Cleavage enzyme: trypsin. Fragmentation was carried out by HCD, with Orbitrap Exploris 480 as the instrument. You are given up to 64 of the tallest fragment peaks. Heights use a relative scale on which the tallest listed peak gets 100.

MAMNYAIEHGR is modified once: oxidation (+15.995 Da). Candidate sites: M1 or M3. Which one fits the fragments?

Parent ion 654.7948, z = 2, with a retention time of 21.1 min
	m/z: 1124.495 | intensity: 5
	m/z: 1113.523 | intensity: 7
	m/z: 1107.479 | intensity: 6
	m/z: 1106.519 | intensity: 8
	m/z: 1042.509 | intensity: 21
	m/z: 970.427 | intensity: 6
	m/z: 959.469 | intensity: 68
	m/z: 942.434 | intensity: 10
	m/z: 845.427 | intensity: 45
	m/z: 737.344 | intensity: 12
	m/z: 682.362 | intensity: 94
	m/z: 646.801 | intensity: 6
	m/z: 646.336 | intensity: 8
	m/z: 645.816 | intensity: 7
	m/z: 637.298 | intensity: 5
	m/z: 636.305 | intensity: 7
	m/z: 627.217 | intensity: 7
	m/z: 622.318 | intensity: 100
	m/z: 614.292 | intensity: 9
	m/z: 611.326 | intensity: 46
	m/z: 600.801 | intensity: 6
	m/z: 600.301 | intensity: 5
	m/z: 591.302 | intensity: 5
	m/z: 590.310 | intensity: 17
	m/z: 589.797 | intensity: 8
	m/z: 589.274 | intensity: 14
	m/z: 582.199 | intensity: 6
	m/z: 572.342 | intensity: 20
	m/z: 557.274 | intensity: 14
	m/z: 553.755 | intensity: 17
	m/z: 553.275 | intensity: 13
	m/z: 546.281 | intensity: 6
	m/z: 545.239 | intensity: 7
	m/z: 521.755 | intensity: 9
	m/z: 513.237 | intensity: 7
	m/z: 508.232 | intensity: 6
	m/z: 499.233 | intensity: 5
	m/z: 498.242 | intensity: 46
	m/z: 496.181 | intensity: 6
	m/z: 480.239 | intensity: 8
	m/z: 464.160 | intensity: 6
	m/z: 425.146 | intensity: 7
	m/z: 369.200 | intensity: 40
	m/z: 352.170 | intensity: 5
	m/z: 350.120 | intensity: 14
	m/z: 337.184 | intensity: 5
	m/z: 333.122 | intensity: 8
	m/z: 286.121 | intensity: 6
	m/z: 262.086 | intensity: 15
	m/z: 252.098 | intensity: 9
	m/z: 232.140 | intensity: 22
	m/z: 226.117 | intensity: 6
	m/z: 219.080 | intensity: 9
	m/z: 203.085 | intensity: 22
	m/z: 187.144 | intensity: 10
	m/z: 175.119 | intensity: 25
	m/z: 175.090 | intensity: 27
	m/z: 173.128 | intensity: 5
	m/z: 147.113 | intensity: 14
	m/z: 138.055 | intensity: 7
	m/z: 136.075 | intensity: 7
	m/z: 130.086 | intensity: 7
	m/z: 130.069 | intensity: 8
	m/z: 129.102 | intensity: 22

Placement on M3 fits b_2 at 203.085, y_9^2+ at 553.755 and y_10^2+ at 589.274; placement on M1 does not. Site = M3; peptide = MAM(+15.99)NYAIEHGR.

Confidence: 99%
What each peak is:
y_1 175.119
y_2 232.140
y_3 369.200
y_4 498.242
y_5 611.326
y_6 682.362
y_7 845.427
y_8 959.469
y_8^2+ 480.239
y_9^2+ 553.755
y_10^2+ 589.274
b_2 203.085
b_3 350.120
b_4 464.160
y_3-17 352.170
y_8-17 942.434
y_9-64 1042.509
y_9-64^2+ 521.755
y_9-17^2+ 545.239
y_10-64^2+ 557.274
b_3-64 286.121
a_2 175.090
int. AM(+15.99) 219.080
int. M(+15.99)N 262.086
int. AM(+15.99)N 333.122
int. M(+15.99)NY 425.146
immonium Y 136.075